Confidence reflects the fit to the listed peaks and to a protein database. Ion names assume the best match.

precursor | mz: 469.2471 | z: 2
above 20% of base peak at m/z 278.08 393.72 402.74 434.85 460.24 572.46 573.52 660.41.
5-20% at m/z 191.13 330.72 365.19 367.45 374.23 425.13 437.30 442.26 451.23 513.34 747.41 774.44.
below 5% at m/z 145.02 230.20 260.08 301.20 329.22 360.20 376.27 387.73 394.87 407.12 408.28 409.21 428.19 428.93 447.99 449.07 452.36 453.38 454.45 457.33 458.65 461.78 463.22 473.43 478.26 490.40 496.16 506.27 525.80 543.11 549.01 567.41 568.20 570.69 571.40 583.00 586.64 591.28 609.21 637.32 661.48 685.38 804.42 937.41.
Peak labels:
* 191.13 = y2
* 260.08 = y3-H2O
* 278.08 = y3
* 329.22 = b1
* 407.12 = y4-H2O
* 425.13 = y4
* 442.26 = b2
* 460.24 = parent-H2O²⁺
* 496.16 = y5
* 513.34 = b3
* 609.21 = y6
* 660.41 = b4
* 661.48 = b4+i
* 747.41 = b5
* 804.42 = b6
Proposed sequence: (tmt)-VLAM(ox)SGD
P(correct): 99%
Modifications: a TMT 6/10/11-plex tag on the N-terminus and oxidation on M4; Backbone bonds with an ion: 6 of 6; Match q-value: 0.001; Organism: Homo sapiens; Specificity: one end was not made by the enzyme

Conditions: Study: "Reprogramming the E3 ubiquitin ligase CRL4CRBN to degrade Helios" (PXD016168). The sample comes from Homo sapiens. Digestion of the proteins employed trypsin. Acquisition details: instrument Orbitrap Fusion Lumos, fragmentation CID. Expect fragment mass errors of up to 0.5 m/z.